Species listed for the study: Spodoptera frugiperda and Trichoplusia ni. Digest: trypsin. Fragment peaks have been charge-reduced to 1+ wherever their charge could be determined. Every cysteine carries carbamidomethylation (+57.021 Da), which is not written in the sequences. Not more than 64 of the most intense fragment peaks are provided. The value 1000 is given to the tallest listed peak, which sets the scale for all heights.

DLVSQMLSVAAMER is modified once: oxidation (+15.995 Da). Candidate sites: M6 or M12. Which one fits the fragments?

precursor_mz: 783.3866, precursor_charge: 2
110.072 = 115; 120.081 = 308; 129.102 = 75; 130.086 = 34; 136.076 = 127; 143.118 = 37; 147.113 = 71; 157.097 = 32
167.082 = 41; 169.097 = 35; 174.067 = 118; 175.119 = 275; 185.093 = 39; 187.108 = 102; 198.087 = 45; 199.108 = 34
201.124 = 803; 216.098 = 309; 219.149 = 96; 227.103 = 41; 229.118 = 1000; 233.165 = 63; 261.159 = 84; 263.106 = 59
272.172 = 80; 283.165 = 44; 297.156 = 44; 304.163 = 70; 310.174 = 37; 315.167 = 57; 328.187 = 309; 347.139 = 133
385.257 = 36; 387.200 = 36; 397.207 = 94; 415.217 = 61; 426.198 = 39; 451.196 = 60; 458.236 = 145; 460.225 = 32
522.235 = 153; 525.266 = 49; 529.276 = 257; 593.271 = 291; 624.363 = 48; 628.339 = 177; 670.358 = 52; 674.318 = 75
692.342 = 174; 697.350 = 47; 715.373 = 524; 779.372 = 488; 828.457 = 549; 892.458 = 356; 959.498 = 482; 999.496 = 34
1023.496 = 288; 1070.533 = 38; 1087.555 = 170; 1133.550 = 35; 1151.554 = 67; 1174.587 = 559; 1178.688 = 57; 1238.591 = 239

The site of modification is M12; the peptide is DLVSQMLSVAAM[Oxidation]ER. The assignment to M12 agrees with y5 at 593.271, y7 at 779.372 and y8 at 892.458, while the assignment to M6 does not.

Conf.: 99%
Peak assignments: 169.097 internal VS-H2O, 175.119 y1, 187.108 internal VS, 198.087 internal SQ-H2O, 201.124 a2, 216.098 internal SQ, 229.118 b2, 297.156 internal VSQ-H2O, 304.163 y2, 310.174 b3-H2O, 315.167 internal VSQ, 328.187 b3, 347.139 internal SQM, 387.200 y3-CH4SO, 397.207 b4-H2O, 415.217 b4, 451.196 y3, 458.236 y4-CH4SO, 460.225 internal SQML, 522.235 y4, 525.266 b5-H2O, 529.276 y5-CH4SO, 593.271 y5, 628.339 y6-CH4SO, 674.318 b6, 692.342 y6, 715.373 y7-CH4SO, 779.372 y7, 828.457 y8-CH4SO, 892.458 y8, 959.498 y9-CH4SO, 1023.496 y9, 1087.555 y10-CH4SO, 1133.550 y10-H2O, 1151.554 y10, 1174.587 y11-CH4SO, 1238.591 y11